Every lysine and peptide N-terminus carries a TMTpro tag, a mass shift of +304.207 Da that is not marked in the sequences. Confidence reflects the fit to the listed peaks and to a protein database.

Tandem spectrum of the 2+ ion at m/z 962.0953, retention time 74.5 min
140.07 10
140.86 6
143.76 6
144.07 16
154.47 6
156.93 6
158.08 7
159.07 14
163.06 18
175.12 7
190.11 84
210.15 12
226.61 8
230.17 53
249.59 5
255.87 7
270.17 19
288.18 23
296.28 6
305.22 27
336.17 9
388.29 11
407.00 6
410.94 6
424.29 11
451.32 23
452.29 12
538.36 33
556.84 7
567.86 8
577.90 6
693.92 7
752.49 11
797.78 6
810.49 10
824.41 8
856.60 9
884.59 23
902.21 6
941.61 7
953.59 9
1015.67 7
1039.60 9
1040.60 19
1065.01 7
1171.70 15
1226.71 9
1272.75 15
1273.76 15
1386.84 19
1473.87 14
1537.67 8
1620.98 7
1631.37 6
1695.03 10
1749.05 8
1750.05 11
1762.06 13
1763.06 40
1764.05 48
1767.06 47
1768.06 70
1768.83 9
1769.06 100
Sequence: FKGTETISK (confident)
Modified residues: only the fixed ones
Elemental formula: C69[13C]21H150N14[15N]6O24
Calculated monoisotopic mass: 1922.1658 Da
Precursor error: +5.3 ppm
Matched intensity: 19%
Backbone bonds with an ion: 7 of 8
From protein: Peptidyl-prolyl cis-trans isomerase FKBP3 (Fkbp3, Q62446)
Residues: 72-80
Observed mass: 1922.176 Da
Residues whose order the peaks leave open: T4-E5
Ions assigned:
tag ion 305.22
a1 424.29
y1 451.32
b1 452.29
y2 538.36
y4 752.49
a2 856.60
b2 884.59
b3 941.61
y7 1039.60
b5 1171.70
b6 1272.75
b6 M+1 1273.76

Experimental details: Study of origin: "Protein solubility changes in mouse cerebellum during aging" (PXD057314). Biological source: Mus musculus. Digestion enzyme: trypsin. Which instrument and fragmentation? Orbitrap Exploris 480 and HCD.